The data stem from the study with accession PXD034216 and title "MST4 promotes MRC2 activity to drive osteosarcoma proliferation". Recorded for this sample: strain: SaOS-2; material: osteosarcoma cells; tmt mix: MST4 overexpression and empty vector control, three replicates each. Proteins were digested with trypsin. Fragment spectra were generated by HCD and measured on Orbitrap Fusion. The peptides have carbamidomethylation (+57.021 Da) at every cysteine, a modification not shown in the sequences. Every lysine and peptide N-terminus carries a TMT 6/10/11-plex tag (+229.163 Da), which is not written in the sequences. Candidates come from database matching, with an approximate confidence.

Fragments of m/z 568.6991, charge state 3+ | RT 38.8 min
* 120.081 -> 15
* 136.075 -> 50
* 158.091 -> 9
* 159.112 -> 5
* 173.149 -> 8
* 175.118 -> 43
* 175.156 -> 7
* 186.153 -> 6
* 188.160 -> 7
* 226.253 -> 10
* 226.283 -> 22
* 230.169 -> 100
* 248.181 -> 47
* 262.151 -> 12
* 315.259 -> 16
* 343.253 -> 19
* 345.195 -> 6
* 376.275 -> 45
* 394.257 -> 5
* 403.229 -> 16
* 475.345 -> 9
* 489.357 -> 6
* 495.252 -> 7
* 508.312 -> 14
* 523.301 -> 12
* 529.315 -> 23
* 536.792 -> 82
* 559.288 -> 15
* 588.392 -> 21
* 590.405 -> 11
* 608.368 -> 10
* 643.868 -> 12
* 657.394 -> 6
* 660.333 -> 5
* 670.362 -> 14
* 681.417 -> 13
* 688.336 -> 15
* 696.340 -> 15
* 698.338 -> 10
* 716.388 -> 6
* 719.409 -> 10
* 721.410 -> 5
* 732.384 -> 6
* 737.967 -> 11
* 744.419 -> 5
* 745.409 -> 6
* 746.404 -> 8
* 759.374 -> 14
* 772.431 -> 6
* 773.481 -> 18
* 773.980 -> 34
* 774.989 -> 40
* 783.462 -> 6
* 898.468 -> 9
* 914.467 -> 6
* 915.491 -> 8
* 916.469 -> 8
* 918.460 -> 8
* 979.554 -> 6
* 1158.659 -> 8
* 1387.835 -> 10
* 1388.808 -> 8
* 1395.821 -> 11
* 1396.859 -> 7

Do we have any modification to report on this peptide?
None to report.

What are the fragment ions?
tag ion (230.169), a_1 (315.259), b_1 (343.253), y_1 (376.275), y_2 (489.357), b_5^2+ (508.312), b_3 (529.315), y_6^2+ (588.392), y_3 (590.405), b_7^2+ (608.368), y_8^2+ (681.417)

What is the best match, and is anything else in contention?
IADKEVTIK (prob. 99%)

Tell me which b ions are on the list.
b1, b3, b5 and b7.

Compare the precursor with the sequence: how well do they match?
The calculated value is m/z 568.7007, and the resulting error is -2.7 ppm.